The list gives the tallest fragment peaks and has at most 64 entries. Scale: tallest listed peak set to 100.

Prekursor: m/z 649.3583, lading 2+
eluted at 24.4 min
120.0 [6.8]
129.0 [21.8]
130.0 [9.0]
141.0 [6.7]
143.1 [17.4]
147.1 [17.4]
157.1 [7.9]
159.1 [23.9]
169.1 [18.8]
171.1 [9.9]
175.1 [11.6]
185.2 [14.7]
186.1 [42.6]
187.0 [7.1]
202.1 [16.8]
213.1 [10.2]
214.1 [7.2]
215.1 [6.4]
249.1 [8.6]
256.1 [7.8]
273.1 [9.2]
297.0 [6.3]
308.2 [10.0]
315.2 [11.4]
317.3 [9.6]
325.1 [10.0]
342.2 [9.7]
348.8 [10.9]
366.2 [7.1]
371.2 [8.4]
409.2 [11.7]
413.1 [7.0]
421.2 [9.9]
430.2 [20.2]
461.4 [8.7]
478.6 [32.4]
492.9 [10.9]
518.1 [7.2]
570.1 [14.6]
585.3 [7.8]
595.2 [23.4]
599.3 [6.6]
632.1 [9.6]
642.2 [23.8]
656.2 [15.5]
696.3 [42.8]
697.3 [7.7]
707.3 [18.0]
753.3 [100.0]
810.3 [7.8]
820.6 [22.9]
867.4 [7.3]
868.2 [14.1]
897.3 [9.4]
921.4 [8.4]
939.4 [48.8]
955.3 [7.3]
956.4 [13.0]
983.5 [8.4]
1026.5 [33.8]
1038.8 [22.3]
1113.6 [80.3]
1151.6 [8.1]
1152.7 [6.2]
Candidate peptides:
  ALEGRDPELGLK, very high
Modified residues: none
Calculated monoisotopic mass: 1296.7038 Da
Share of listed intensity explained: 25%
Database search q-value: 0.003
Protein's organism: Homo sapiens
Measured neutral mass: 1296.702 Da
Peptide ends: one end was not made by the enzyme
Ion assignments: 1113.6 = y10, 642.2 = b6, 129.0 = y1-H2O, 430.2 = y4, 147.1 = y1, 656.2 = y6, 185.2 = b2, 868.2 = b8, 492.9 = y9++, 317.3 = y3, 371.2 = b4, 1151.6 = b11, 157.1 = a2, 297.0 = b3-NH3, 1152.7 = b11 isotope

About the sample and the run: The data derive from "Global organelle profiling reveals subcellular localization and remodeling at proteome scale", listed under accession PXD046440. Species listed for the study: Homo sapiens and Human coronavirus OC43. The enzyme used for digestion was trypsin. For these measurements the instrument was Orbitrap Fusion Lumos and fragmentation was done by HCD. The fragment scans are low resolution (about ±0.5 m/z).